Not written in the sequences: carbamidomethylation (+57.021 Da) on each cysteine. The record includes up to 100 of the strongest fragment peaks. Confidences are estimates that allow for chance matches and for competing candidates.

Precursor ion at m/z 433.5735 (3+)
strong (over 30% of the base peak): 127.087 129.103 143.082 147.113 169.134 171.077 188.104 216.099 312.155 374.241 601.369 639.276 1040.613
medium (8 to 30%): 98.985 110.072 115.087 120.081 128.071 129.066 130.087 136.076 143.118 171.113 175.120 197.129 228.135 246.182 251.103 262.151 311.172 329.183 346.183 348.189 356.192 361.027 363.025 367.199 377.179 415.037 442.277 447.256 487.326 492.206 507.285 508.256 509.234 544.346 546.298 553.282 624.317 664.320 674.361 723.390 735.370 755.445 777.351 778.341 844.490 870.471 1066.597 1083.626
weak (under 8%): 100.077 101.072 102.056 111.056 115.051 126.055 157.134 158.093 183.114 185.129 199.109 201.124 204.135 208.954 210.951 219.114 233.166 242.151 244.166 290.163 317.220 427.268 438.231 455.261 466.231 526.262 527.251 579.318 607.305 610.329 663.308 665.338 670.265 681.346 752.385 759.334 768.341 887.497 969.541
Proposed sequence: NTPVDK[Carbamyl]GGIGAVK
Posterior probability: 0.90
Monoisotopic mass: 1297.6990 Da; Precursor error: -0.3 ppm; Share of listed intensity explained: 37%; Bonds covered: 10 of 12; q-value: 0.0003; Precursor neutral mass: 1297.699 Da; Order not shown by the fragments: N1-T2, P3-V4
Annotation:
129.103,y1-H2O
130.087,y1-NH3
147.113,y1
188.104,a2
216.099,b2
228.135,int. GGI
242.151,int. IGA
244.166,y5^2
246.182,y2
312.155,int. PVD
317.220,y3
374.241,y4
487.326,y5
509.234,b5-H2O
527.251,b5
544.346,y6
601.369,y7
755.445,y8-NH3
870.471,y9-NH3
887.497,y9
969.541,y10-NH3
1066.597,y11-NH3
1083.626,y11

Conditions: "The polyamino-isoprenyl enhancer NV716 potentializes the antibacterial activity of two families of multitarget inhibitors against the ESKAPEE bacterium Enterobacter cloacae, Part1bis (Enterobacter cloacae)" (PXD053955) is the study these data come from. The specimen is from Enterobacter cloacae. The sample: strain: ATCC 23355; material: cell lysate; extract: streptavidin enrichment of click-labelled proteins. The enzyme used for digestion was trypsin. Instrument of acquisition: Q Exactive Plus. Charge deconvolution was applied to those fragments whose charge was readable.